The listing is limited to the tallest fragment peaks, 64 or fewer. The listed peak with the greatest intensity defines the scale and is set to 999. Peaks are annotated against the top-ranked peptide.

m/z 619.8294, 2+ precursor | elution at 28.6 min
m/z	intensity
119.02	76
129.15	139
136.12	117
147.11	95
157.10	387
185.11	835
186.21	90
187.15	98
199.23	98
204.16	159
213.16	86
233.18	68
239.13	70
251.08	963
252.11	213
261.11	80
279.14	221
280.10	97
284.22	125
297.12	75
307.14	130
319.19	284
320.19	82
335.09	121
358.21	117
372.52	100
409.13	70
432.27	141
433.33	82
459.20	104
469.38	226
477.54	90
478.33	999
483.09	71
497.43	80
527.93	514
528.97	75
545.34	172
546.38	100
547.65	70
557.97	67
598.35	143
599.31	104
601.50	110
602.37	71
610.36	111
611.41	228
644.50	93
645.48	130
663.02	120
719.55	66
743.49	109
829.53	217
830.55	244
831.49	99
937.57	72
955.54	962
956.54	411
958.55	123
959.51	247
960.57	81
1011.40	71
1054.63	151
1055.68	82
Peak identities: y8 2+ or b5-H2O at 478.33, y8 at 955.54, b2 at 185.11, y9 2+ at 527.93, y8 isotope at 956.54, a2 at 157.10, y9 at 1054.63, y1-H2O at 129.15, b3 at 284.22, y3 at 358.21, y6 at 743.49, y4 at 459.20, y6 2+ at 372.52, y1 at 147.11, y9 isotope at 1055.68, y2 at 261.11, y8-H2O at 937.57
Shortlist:
1) AIVPDHFTPNK (confidence 99%)
PTMs: none
Elemental formula: C57H87N15O16
Calculated monoisotopic mass: 1237.6455 Da
Mass error: -1.0 ppm
Bonds covered: 7 of 10
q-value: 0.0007
Taxon: Ruminiclostridium cellulolyticum
Neutral mass: 1237.644 Da
Stretches of unproven order: A1-I2, P4-D5, H6-F7

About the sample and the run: Recorded for this sample: organism: Ruminiclostridium cellulolyticum + Desulfovibrio vulgaris + Methanospirillum hungatei + Methanosaeta concilii; strain: H10 + Hildenborough + JF-1 + GP6; material: cells (quad-culture cell pellet); medium: modified VM medium with 10 g/L cellulose. Digestion was done with trypsin. Spectra from LTQ Orbitrap Elite, fragmentation method HCD. Low-resolution MS/MS; allow 0.5 m/z on fragment masses.